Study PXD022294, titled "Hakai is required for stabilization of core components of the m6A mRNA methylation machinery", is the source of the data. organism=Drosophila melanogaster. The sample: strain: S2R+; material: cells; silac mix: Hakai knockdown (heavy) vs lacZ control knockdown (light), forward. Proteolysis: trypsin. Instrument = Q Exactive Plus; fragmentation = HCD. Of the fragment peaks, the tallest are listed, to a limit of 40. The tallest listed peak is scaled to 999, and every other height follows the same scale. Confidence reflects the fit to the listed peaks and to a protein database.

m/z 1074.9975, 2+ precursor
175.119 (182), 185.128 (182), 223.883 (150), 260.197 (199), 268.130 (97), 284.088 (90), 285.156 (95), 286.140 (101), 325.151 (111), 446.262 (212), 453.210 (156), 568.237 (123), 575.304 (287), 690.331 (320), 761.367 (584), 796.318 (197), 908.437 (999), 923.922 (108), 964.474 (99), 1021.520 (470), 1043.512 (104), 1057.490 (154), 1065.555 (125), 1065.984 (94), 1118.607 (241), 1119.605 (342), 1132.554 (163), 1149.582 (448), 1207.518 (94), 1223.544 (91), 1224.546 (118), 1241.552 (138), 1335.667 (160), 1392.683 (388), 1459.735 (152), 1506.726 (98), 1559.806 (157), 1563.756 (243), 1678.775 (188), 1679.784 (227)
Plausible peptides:
1. EGVGQDGNGWQIFADEGEIK (high, 99%)
Modified residues: none
Chemical formula: C93H137N25O34
Monoisotopic mass: 2147.9760 Da
Bonds covered: 14 of 19
From protein: Ceramide transfer protein (cert, Q9Y128)
Species: Drosophila melanogaster
Precursor neutral mass: 2147.980 Da
Order not shown by the fragments: E1-V3, G4-Q5, G17-E18, I19-K20
What each peak is: 908.437 (y8), 761.367 (y7), 1021.520 (y9), 1149.582 (y10), 1392.683 (y12), 690.331 (y6), 575.304 (y5), 1563.756 (y14), 1679.784 (y15 isotope), 446.262 (y4), 260.197 (y2), 796.318 (b9-H2O), 1678.775 (y15), 1132.554 (y10-NH3), 1335.667 (y11), 453.210 (b5-H2O), 1241.552 (b12), 568.237 (b6-H2O), 1224.546 (b12-H2O isotope), 325.151 (b4-H2O), 923.922 (y17-NH3^2), 286.140 (b3), 1506.726 (y13), 268.130 (b3-H2O), 285.156 (internal VGQ), 1065.984 (precursor-H2O^2), 1223.544 (b12-H2O)